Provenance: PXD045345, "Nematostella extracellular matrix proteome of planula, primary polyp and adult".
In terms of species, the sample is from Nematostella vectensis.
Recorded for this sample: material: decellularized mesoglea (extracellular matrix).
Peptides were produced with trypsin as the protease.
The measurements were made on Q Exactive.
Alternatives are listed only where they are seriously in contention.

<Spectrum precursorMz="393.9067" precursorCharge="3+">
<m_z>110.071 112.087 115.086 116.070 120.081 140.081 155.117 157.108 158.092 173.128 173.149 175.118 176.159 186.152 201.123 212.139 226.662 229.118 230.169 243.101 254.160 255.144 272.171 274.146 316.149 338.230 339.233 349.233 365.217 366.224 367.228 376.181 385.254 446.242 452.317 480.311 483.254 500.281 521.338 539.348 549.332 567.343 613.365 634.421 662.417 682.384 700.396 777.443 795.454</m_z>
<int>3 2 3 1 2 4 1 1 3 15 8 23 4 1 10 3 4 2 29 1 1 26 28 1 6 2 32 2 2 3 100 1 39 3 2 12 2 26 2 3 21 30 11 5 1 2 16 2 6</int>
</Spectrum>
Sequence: (tmt)-HISLDIPR
Match confidence: 0.99
PTMs: a TMT 6/10/11-plex tag on the N-terminus
Molecular formula: C50[13C]4H91N14[15N]O14
Calculated monoisotopic mass: 1178.6974 Da
Intensity explained: 90%
Source protein: Vitellogenin (NEMVEDRAFT_v1g205229, A7S177)
Precursor neutral mass: 1178.698 Da
Order taken from the database: none
Annotation: y1+ +R = 175.118 | y2+ +P = 272.171 | y3+ +I = 385.254 | y4+ +D = 500.281 | y5+ +L = 613.365 | y6+ +S = 700.396 | b1+ +(tmt)-H = 367.228 | b2+ +I = 480.311 | b3+ +S = 567.343 | b5+ +LD = 795.454 | y1-H2O+ = 157.108 | y1-NH3+ = 158.092 | y2-H2O+ = 254.160 | y2-NH3+ = 255.144 | y4-NH3+ = 483.254 | y6-H2O+ = 682.384 | b3-H2O+ = 549.332 | b4-H2O+ = 662.417 | b5-H2O+ = 777.443 | a1+ = 339.233 | a2+ = 452.317 | a3+ = 539.348 | int. IS-CO = 173.128 | int. IS = 201.123 | int. LD = 229.118 | int. SLD = 316.149 | immonium H = 110.071 | immonium R-NH3 = 112.087 | whole tag = 230.169